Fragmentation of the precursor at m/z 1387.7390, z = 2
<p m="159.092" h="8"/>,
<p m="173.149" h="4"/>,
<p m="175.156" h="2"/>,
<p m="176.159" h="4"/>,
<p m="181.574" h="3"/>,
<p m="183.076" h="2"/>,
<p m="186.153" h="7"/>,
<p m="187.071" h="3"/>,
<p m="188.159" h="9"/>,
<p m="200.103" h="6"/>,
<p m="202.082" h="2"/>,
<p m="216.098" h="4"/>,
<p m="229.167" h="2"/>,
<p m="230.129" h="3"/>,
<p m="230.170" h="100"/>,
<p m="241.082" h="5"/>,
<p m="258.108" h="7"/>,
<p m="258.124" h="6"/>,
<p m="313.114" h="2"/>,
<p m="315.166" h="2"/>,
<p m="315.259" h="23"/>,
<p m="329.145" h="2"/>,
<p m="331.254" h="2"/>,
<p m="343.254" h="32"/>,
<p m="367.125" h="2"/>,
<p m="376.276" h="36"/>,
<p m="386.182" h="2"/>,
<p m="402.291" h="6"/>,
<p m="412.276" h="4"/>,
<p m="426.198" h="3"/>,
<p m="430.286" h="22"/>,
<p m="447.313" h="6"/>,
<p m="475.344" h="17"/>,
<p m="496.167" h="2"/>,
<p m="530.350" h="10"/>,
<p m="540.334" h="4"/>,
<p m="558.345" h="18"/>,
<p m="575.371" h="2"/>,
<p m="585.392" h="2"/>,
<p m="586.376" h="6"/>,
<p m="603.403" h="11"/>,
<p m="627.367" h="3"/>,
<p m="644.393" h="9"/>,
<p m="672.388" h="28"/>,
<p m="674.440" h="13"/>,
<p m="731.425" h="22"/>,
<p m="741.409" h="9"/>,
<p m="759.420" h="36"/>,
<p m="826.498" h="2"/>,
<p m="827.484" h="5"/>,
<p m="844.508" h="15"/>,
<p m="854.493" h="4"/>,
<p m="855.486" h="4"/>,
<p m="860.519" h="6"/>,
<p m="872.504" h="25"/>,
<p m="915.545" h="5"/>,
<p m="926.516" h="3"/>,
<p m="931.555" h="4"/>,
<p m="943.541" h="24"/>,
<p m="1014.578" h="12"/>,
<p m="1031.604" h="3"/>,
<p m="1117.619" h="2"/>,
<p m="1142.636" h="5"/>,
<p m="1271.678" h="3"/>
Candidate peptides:
#1 (+229.16)-LSQNSLAAQEEGSLGEAWAQVK(+229.16)	99%
PTMs: a TMT 6/10/11-plex tag on the N-terminus and a TMT 6/10/11-plex tag on K22 | Molecular formula: C115[13C]8H198N30[15N]2O40 | Theoretical neutral mass: 2773.4652 Da | Precursor mass error: -0.6 ppm | Intensity explained: 88% | Bond coverage: 17 of 21 | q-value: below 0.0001 | Protein match: Growth arrest-specific protein 7 (Gas7, Q60780) | Taxon: Mus musculus | Stretches of unproven order: E11-L14, G15-E16
Labelled peaks:
159.092: W immonium
187.071: int(EG)
200.103: int(AQ)
202.082: int(NS)
216.098: int(SQ)
230.129: int(AW-CO)
230.170: cleaved tag
258.108: int(QE)
258.124: int(AW)
315.166: int(NSL)
315.259: a_1
329.145: int(AQE)
343.254: b_1
376.276: y_1
386.182: int(WAQ)
402.291: a_2
412.276: b_2-H2O
430.286: b_2
475.344: y_2
530.350: a_3
540.334: b_3-H2O
558.345: b_3
585.392: y_3-H2O
586.376: y_3-NH3
603.403: y_3
644.393: a_4
672.388: b_4
674.440: y_4
731.425: a_5
741.409: b_5-H2O
759.420: b_5
844.508: a_6
854.493: b_6-H2O
860.519: y_5
872.504: b_6
915.545: a_7
926.516: b_7-NH3
931.555: y_6
943.541: b_7
1014.578: b_8
1117.619: y_8
1142.636: b_9
1271.678: b_10

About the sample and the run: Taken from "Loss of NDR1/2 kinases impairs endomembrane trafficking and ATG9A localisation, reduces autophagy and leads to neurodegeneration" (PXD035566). The sample under study is from Mus musculus. Experimental condition: strain: C57BL/6J background; material: hippocampus; time: postnatal day 20; extract: total proteome (phospho-enrichment flow-through), high-pH reversed-phase fraction; tmt mix: 5 control and 5 Ndr1/2 double knockout hippocampi; fraction: high-pH fraction 4. Digestion enzyme: trypsin. The measurements used Orbitrap Eclipse as the mass spectrometer and HCD for fragmentation.